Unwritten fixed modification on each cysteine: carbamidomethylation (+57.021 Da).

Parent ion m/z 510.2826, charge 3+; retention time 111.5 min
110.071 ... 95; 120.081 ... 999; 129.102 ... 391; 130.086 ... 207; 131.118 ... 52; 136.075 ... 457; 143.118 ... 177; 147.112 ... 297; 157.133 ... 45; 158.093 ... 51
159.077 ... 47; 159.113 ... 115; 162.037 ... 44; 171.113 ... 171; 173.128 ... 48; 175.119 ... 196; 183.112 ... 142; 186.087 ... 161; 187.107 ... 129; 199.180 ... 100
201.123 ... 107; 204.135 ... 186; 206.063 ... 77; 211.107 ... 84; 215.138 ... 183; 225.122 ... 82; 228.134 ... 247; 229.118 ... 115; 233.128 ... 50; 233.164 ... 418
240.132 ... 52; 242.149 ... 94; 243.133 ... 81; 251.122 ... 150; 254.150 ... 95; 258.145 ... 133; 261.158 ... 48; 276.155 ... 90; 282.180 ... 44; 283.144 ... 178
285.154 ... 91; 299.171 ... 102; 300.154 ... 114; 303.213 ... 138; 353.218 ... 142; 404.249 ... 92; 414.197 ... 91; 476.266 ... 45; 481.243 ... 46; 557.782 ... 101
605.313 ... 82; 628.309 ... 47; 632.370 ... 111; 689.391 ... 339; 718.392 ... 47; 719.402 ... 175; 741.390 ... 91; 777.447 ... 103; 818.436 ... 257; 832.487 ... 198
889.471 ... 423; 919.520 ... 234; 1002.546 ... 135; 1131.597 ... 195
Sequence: INAVELAEGSLEKR
Match confidence: 0.99
Competing matches: none
Mods: none; Error: +0.2 ppm; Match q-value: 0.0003; Taxon: Mus musculus; Neutral mass: 1527.826 Da; Order taken from the database: I1-N2, S10-E12
Labelled peaks:
m/z 158.093: y1-NH3
m/z 175.119: y1
m/z 211.107: b2-NH3
m/z 228.134: b2
m/z 240.132: int(GSL-H2O)
m/z 258.145: int(GSL)
m/z 285.154: int(NAV)
m/z 299.171: b3
m/z 300.154: int(AVE)
m/z 303.213: y2
m/z 414.197: int(NAVE)
m/z 632.370: y5
m/z 689.391: y6
m/z 818.436: y7
m/z 889.471: y8
m/z 1002.546: y9
m/z 1131.597: y10

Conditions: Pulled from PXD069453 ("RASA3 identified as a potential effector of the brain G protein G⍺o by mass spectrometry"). This one is from Mus musculus. Conditions of this sample: material: whole brain lysate immunoprecipitate; treatment: anti-Gαo IP, GDP; dose: 100 µM nucleotide; extract: gel plug in-gel tryptic digest. Protease used: trypsin. Which instrument? Q Exactive Plus.